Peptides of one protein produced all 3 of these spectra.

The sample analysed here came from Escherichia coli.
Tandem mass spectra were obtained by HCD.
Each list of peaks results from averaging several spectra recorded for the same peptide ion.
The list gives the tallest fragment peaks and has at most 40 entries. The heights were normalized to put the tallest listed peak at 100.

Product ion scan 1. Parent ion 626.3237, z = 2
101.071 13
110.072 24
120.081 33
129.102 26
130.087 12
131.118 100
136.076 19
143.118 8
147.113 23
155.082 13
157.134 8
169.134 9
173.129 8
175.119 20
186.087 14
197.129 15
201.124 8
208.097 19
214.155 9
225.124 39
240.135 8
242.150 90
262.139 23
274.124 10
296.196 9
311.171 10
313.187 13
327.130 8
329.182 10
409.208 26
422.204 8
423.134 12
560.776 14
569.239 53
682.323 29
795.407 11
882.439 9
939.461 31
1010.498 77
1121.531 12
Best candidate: LQAGSLLC[+57.0215]FDK, probability 0.99
Annotation:
101.071,imm(Q)
120.081,imm(F)
129.102,y1-H2O
130.087,y1-NH3
147.113,y1
173.129,int(SL-CO)
201.124,int(SL)
214.155,a2
225.124,b2-NH3
242.150,b2
262.139,y2
274.124,int(LC[+57.0215])
313.187,b3
329.182,int(AGSL)
409.208,y3
423.134,int(C[+57.0215]FD)
560.776,y10-H2O 2+
569.239,y4
682.323,y5
795.407,y6
882.439,y7
939.461,y8
1010.498,y9
1121.531,y10-NH3

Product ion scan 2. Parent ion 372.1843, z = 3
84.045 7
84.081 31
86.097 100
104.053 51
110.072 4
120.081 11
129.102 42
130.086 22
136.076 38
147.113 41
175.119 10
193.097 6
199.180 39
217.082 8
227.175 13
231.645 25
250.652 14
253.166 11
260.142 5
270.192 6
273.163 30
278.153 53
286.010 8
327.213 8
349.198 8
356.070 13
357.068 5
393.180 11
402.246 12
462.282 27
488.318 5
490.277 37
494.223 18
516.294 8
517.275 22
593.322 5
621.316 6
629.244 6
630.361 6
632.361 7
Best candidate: LRGYMTDMK, probability 0.99
Annotation:
84.081,imm(K-NH3)
86.097,imm(L/I)
104.053,imm(M)
129.102,y1-H2O
130.086,y1-NH3
136.076,imm(Y)
147.113,y1
217.082,int(TD)
253.166,b2-NH3
260.142,y2-H2O
270.192,b2
278.153,y2
327.213,b3
393.180,y3
462.282,a4
490.277,b4
494.223,y4
593.322,a5
621.316,b5

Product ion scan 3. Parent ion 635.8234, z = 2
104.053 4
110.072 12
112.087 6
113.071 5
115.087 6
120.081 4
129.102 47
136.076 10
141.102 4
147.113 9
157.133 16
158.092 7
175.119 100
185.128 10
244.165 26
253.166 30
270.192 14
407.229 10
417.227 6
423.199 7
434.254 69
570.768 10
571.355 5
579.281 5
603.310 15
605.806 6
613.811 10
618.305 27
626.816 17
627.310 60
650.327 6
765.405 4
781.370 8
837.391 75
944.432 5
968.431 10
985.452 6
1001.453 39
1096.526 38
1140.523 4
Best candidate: LRGYMTDMKR, probability 0.99
Annotation:
104.053,imm(M)
112.087,imm(R-NH3)
136.076,imm(Y)
158.092,y1-NH3
175.119,y1
253.166,b2-NH3
270.192,b2
417.227,y3-NH3
434.254,y3
570.768,y9-NH3 2+
579.281,y9 2+
603.310,b5-H2O
626.816,prec-H2O 2+
627.310,prec-NH3 2+
650.327,y5
781.370,y6
837.391,b7
944.432,y7
968.431,b8
1001.453,y8
1096.526,b9
1140.523,y9-NH3

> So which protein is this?
Ketol-acid reductoisomerase (NADP(+)) (ilvC, P05793).

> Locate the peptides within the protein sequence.
LQAGSLLCFDK (229-239), LRGYMTDMK (477-485), LRGYMTDMKR (477-486).

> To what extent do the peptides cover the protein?
Covered residues: 21/491 (4%).